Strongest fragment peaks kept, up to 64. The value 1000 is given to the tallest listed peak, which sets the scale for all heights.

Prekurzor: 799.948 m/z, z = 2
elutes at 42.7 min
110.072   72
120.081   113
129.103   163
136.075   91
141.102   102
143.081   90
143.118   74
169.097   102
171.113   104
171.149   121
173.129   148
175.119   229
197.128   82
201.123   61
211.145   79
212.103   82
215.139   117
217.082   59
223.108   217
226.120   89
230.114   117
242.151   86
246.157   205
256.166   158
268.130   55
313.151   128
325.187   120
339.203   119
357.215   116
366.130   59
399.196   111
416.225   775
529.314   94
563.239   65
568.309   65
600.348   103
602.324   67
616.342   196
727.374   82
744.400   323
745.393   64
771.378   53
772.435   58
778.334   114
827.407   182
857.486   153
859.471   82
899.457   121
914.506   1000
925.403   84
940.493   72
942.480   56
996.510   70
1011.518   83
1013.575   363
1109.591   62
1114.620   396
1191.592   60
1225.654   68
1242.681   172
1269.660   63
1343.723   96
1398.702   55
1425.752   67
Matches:
1. AALTQTVGIQSLPSGR - 99%
Molecular formula: C68H119N21O23
Interpreted peaks:
b2 143.08
internal GI-CO 143.12
internal GI 171.11
internal TV-CO 173.13
y1 175.12
internal LT-H2O 197.13
internal TV 201.12
internal LP 211.15
internal TQ-H2O 212.10
internal LT 215.14
internal TQ 230.11
internal IQ 242.15
b3 256.17
b4-H2O 339.20
b4 357.22
y4-NH3 399.20
y4 416.23
y5 529.31
b6-H2O 568.31
y6 616.34
y7-NH3 727.37
y7 744.40
y8 857.49
y9 914.51
y10 1013.58
y11 1114.62
y12-NH3 1225.65
y12 1242.68
y13 1343.72
Probably co-isolated: SYDTPPPALEDGTEFSQSDDAR [z=3] - y2 246.16, b3 366.13, y5 563.24, y7 778.33, y8 925.40

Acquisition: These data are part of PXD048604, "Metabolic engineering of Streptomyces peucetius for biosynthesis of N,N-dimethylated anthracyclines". Source species: Streptomyces peucetius subsp. caesius. For digestion, trypsin was used. Instrument and fragmentation method: Q Exactive HF, HCD.